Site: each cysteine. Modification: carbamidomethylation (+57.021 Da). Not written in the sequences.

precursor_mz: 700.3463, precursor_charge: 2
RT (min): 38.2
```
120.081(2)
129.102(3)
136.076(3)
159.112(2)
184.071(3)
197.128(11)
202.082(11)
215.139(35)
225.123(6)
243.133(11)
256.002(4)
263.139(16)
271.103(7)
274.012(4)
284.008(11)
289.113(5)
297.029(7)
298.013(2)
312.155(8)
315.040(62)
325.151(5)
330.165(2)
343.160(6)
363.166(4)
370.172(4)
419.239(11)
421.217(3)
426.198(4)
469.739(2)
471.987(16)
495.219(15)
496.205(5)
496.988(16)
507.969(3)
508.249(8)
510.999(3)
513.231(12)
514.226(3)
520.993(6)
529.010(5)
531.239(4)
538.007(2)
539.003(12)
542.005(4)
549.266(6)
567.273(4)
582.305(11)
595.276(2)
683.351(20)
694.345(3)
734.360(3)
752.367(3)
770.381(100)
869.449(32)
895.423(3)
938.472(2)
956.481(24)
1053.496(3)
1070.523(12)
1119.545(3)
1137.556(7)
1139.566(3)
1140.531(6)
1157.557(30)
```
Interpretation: ELSNSVSTYRPF, 0.99
Elemental formula: C62H94N16O21
Precursor error: +0.1 ppm
Explained intensity: 63%
Protein match: Regulation of nuclear pre-mRNA domain-containing protein 2 (RPRD2, Q5VT52)
Location: 781-792
Taxon: Homo sapiens
Precursor neutral mass: 1398.678 Da
Marked peaks: 120.08 [imm(F)], 136.08 [imm(Y)], 184.07 [internal SN-H2O], 202.08 [internal SN], 215.14 [a2], 225.12 [b2-H2O], 243.13 [b2], 263.14 [y2], 271.10 [internal SNS-H2O], 289.11 [internal SNS], 312.16 [b3-H2O], 330.17 [b3], 419.24 [y3], 421.22 [internal TYR], 426.20 [b4-H2O], 469.74 [y8-H2O(2+)], 508.25 [internal STYR], 513.23 [b5-H2O], 531.24 [b5], 582.31 [y4], 683.35 [y5], 752.37 [y6-H2O], 770.38 [y6], 869.45 [y7], 938.47 [y8-H2O], 956.48 [y8], 1053.50 [y9-NH3], 1070.52 [y9], 1119.55 [b10-H2O], 1137.56 [b10], 1140.53 [y10-NH3], 1157.56 [y10]

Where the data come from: Species: Homo sapiens. Ions fragmented via HCD.